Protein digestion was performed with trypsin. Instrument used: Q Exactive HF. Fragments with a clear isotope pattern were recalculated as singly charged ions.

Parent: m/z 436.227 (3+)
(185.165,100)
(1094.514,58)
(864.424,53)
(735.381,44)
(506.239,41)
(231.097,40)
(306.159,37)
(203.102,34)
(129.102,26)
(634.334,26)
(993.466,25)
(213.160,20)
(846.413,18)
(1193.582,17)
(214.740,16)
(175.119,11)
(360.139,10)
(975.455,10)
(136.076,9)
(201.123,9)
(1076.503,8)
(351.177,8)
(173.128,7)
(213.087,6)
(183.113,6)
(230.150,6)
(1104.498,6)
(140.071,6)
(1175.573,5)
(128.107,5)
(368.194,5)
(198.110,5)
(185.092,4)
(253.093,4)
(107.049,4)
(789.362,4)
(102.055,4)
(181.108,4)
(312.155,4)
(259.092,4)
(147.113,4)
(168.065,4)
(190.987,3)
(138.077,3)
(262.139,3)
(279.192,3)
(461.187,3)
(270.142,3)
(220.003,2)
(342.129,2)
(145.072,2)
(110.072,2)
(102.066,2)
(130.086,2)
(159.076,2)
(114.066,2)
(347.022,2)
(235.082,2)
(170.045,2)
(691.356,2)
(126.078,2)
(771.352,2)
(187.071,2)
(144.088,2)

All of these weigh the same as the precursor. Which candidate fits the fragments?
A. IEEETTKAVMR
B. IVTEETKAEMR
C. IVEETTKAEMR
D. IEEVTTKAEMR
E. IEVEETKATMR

B; IVTEETKAEMR. Totals of matched b and y ions: 3 for A, 11 for B, 9 for C, 7 for D and 3 for E.

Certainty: 0.99
Identified fragments:
102.055 Imm-E
145.072 y2-NH3^2
173.128 internal-VT-CO
175.119 y1
183.113 internal-VT-H2O
185.165 a2
201.123 internal-VT
203.102 internal-TE-CO
213.087 internal-TE-H2O
213.160 b2
230.150 internal-TK
231.097 internal-TE
259.092 internal-EE
306.159 y2
342.129 internal-TEE-H2O
360.139 internal-TEE
368.194 y6^2
461.187 internal-TEET
506.239 y4
634.334 y5
735.381 y6
846.413 y7-H2O
864.424 y7
975.455 y8-H2O
993.466 y8
1076.503 y9-H2O
1094.514 y9
1175.573 y10-H2O
1193.582 y10